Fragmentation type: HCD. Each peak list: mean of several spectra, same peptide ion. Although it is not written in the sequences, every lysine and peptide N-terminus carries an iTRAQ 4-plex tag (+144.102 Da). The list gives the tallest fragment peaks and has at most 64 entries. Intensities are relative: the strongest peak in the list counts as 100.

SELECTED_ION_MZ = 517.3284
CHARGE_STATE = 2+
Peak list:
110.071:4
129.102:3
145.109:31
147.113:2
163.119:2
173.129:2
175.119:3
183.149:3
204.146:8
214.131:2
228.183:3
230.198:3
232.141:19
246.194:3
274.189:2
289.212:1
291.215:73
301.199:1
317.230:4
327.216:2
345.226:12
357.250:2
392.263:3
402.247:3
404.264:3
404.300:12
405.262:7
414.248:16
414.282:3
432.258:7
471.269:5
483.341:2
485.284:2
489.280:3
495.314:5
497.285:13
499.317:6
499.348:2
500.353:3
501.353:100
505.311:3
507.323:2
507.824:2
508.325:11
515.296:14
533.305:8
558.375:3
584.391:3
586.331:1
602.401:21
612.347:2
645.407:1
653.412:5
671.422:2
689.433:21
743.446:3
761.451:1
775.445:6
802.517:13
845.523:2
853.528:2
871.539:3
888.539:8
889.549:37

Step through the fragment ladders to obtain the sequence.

Precursor (2+) at m/z 517.3284: neutral mass 1032.642 Da.

y series, read from the C-terminus, starting from water plus a proton (19.018):
y1 291.215: +272.197 = K(+144.10)
y2 404.300: +113.085 = L/I
y3 501.353: +97.053 = P
y4 602.401: +101.048 = T
y5 689.433: +87.032 = S
y6 802.517: +113.084 = L/I
Going from the last y ion to the whole peptide (MH+): 231.13 = S with the terminal +144.10

b-ion series, N-terminus onward, starting at 1.007 (a proton):
b1 232.141: +231.134 = S with the terminal +144.10
b2 345.226: +113.085 = L/I
b3 432.258: +87.032 = S
b4 533.305: +101.047 = T
b6 743.446: +210.141 = tentatively L/I + P, order unknown
From the last b ion to the whole peptide (MH+ - H2O): 272.19 = K(+144.10)

SLSTPIK matches; calculated mass 1032.642 Da. The mass differences alone cannot distinguish L from I.

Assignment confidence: 0.99
Fragment matches: y1 (291.215), y2 (404.300), y3 (501.353), y4 (602.401), y5 (689.433), y6 (802.517), b1 (232.141), b2 (345.226), b3 (432.258), b4 (533.305), b6 (743.446), y1-NH3 (274.189), y3-H2O (483.341), y4-H2O (584.391), y5-H2O (671.422), b2-H2O (327.216), b3-H2O (414.248), b4-H2O (515.296), b5-H2O (612.347), a1 (204.146), a2 (317.230), a3 (404.264), a4 (505.311), parent-H2O^2 (508.325), tag ion (145.109)